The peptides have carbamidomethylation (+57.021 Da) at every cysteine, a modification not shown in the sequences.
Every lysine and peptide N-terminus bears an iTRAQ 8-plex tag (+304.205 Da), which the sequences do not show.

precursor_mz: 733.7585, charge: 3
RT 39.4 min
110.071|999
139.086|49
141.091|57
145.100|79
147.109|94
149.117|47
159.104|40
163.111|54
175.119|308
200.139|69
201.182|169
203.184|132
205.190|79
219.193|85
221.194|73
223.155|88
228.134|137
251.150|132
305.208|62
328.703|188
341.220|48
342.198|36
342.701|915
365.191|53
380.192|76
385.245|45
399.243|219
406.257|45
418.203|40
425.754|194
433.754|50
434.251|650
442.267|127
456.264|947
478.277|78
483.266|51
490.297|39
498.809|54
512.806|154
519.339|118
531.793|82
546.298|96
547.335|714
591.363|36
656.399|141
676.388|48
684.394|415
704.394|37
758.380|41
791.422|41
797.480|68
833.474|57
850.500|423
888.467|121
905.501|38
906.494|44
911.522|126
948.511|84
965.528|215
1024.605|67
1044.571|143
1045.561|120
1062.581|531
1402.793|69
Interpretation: ELHINLIPN(+0.98)KQDR (confident, 99%)
Bonds covered: 11 of 12; Measured neutral mass: 2198.254 Da; Order not shown by the fragments: Q11-D12
Interpreted peaks: 110.071 is imm(H); 175.119 is y1; 200.139 is IN-CO internal; 223.155 is LH-CO internal; 228.134 is IN internal; 251.150 is LH internal; 342.701 is b3^2; 365.191 is HIN internal; 399.243 is b4^2; 406.257 is a1; 418.203 is y3; 425.754 is y4^2; 434.251 is b1; 456.264 is b5^2; 478.277 is LHIN internal; 483.266 is y5^2; 512.806 is b6^2; 519.339 is a2; 531.793 is y6^2; 547.335 is b2; 656.399 is a3; 676.388 is N(+0.98)KQ internal; 684.394 is b3; 791.422 is N(+0.98)KQD internal; 797.480 is b4; 833.474 is y4-NH3; 850.500 is y4; 888.467 is PN(+0.98)KQD internal; 911.522 is b5; 965.528 is y5; 1024.605 is b6; 1044.571 is y6-H2O; 1045.561 is y6-NH3; 1062.581 is y6; 1402.793 is y9

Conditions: Source organism: Capra hircus. Sample conditions: strain: Anhui white goat; material: ovary; itraq mix: prepubertal and pubertal ovaries. Digestion of the proteins employed trypsin. The mass spectrometer used for acquisition was Q Exactive HF.